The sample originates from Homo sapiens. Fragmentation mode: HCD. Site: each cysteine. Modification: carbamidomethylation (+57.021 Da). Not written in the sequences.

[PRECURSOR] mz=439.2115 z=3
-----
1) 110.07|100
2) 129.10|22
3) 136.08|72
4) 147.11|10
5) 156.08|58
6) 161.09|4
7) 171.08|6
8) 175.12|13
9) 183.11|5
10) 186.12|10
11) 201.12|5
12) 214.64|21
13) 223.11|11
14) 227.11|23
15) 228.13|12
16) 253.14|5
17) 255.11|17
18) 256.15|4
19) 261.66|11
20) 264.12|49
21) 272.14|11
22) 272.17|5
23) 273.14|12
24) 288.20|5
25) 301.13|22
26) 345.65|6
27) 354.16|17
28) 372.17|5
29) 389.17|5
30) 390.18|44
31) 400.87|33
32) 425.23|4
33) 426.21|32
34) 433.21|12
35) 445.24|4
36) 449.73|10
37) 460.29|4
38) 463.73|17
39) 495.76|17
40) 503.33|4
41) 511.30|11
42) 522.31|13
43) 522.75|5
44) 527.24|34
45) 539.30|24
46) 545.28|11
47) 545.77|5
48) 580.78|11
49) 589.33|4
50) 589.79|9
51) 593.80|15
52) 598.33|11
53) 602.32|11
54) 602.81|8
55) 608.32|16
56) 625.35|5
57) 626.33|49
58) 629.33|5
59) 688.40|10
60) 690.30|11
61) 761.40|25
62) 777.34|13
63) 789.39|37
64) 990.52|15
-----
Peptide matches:
  N(+0.98)RPGLSYHYAH [confident]
Modified residues: deamidation on N1
Formula: C59H82N18O17
Calculated mass: 1314.6105 Da
Precursor error: +1.6 ppm
Cleavages seen: 9 of 10
Order not fixed by the main ion series: P3-G4
Annotated peaks: 156.08 y1, 227.11 y2, 390.18 y3, 527.24 y4, 264.12 y4++, 690.30 y5, 345.65 y5++, 777.34 y6, 389.17 y6++, 522.75 y9++, 400.87 y10+++, 272.14 b2, 426.21 b4, 539.30 b5, 626.33 b6, 789.39 b7, 463.73 b8++, 580.78 b10++, 372.17 y3-H2O, 255.11 b2-NH3, 608.32 b6-H2O, 511.30 a5, 761.40 a7, 433.21 p-H2O+++, 183.11 internal-LS-H2O, 201.12 internal-LS, 273.14 internal-YH-CO, 301.13 internal-YH, 110.07 Imm-H, 136.08 Imm-Y